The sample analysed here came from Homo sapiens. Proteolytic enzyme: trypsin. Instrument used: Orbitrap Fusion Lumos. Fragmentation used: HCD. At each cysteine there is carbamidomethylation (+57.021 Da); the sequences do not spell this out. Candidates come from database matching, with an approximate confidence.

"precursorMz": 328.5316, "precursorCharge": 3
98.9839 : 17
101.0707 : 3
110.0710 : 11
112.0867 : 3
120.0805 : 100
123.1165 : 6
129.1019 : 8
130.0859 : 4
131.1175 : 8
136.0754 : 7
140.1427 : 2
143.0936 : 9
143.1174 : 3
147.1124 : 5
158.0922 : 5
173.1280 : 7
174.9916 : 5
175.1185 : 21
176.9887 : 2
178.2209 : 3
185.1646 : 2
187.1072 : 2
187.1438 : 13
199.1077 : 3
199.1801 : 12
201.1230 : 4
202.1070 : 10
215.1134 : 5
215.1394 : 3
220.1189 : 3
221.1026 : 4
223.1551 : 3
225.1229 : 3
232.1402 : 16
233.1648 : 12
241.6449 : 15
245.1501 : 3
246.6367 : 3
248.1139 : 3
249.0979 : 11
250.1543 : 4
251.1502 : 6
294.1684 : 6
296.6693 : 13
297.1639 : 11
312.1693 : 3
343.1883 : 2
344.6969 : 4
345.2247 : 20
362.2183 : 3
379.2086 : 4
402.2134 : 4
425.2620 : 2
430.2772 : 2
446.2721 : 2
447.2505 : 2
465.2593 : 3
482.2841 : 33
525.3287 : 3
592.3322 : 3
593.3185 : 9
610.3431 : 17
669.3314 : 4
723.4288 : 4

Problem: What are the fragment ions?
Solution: y1 +R 175.1185, y2 +G 232.1402, y3 +L 345.2247, y4 +H 482.2841, y4++ 241.6449, y5 +Q 610.3431, y6 +L 723.4288, y6++ 362.2183, y1-NH3 158.0922, y2-NH3 215.1134, y4-NH3 465.2593, y5-NH3 593.3185, y5-NH3++ 297.1639, a2 233.1648, internal HL-CO 223.1551, internal HL 251.1502, internal LQH 379.2086, imm Q 101.0707, imm H 110.0710, imm R-NH3 112.0867, imm F 120.0805

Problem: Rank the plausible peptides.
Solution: FLLQHLGR - firm